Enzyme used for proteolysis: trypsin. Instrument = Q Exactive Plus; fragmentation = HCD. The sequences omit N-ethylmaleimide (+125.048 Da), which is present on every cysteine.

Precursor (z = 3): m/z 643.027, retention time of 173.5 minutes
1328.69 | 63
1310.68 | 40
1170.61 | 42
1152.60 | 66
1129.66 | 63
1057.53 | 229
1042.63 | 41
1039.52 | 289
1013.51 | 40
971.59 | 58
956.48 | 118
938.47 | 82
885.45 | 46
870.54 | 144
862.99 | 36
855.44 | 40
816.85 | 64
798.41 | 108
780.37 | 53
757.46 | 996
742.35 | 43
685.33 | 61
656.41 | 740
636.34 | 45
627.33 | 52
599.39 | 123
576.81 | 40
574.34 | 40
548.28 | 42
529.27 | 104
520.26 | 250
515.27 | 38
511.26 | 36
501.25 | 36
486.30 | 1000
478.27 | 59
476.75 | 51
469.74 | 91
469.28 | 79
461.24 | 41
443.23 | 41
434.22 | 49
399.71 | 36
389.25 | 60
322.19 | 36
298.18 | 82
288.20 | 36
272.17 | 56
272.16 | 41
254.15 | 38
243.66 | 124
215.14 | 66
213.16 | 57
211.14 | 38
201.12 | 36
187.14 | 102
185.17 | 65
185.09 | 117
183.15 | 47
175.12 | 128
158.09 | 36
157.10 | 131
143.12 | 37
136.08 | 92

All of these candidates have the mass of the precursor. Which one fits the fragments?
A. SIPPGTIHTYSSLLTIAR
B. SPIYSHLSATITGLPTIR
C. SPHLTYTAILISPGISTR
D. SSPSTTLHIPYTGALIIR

B, peptide SPIYSHLSATITGLPTIR. The number of matched b and y ions is 3 for A, 26 for B, 2 for C and 2 for D.

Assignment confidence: secure
Assigned peaks: y1 at 175.12 | y2 at 288.20 | y3 at 389.25 | y4 at 486.30 | y4²⁺ at 243.66 | y5 at 599.39 | y6 at 656.41 | y7 at 757.46 | y8 at 870.54 | y9 at 971.59 | y10 at 1042.63 | y11 at 1129.66 | b2 at 185.09 | b3 at 298.18 | b4 at 461.24 | b6 at 685.33 | b7 at 798.41 | b7²⁺ at 399.71 | b8 at 885.45 | b8²⁺ at 443.23 | b9 at 956.48 | b10 at 1057.53 | b10²⁺ at 529.27 | b11 at 1170.61 | b12²⁺ at 636.34 | b13 at 1328.69 | y1-NH3 at 158.09 | y4-NH3 at 469.28 | y16-H2O²⁺ at 862.99 | b8-H2O²⁺ at 434.22 | b9-H2O at 938.47 | b9-H2O²⁺ at 469.74 | b10-H2O at 1039.52 | b10-H2O²⁺ at 520.26 | b11-H2O at 1152.60 | b11-H2O²⁺ at 576.81 | b12-H2O²⁺ at 627.33 | b13-H2O at 1310.68 | a2 at 157.10 | internal PI-CO at 183.15 | internal TI-CO at 187.14 | internal LS at 201.12 | internal PI at 211.14 | internal TI at 215.14 | internal LSA-H2O at 254.15 | internal LSA at 272.16 | internal IYSH at 501.25 | imm. Y at 136.08